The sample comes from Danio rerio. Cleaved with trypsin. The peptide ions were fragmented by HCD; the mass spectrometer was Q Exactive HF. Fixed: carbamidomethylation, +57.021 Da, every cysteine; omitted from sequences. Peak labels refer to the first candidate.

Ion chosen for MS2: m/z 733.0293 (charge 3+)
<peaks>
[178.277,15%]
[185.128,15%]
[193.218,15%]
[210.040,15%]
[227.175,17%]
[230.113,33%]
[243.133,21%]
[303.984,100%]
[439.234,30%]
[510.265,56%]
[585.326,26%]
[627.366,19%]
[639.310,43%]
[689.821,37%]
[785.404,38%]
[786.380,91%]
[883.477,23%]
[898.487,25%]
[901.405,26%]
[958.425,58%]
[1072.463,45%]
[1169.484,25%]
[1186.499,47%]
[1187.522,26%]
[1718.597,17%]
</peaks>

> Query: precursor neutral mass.
2196.066 Da, obtained as 3 × (m/z − 1.00728).

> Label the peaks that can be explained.
y3: 439.234
y4: 510.265
y5: 639.310
y6: 786.380
y7: 901.405
y8: 958.425
y9: 1072.463
y10: 1186.499
b5: 585.326
b8: 898.487
y10-NH3: 1169.484
int(AI): 185.128
int(LI): 227.175
int(IE): 243.133

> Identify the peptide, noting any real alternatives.
ITEQLIEAINNGDFEAYTR
Estimated confidence: very high, 98%

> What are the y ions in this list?
y3, y4, y5, y6, y7, y8, y9 and y10.

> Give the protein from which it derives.
calcium/calmodulin-dependent protein kinase (camk2g2, A0A8M2B3P7), residues 501 to 519.

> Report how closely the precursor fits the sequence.
From the calculated m/z, 733.0306, an error of -1.7 ppm follows.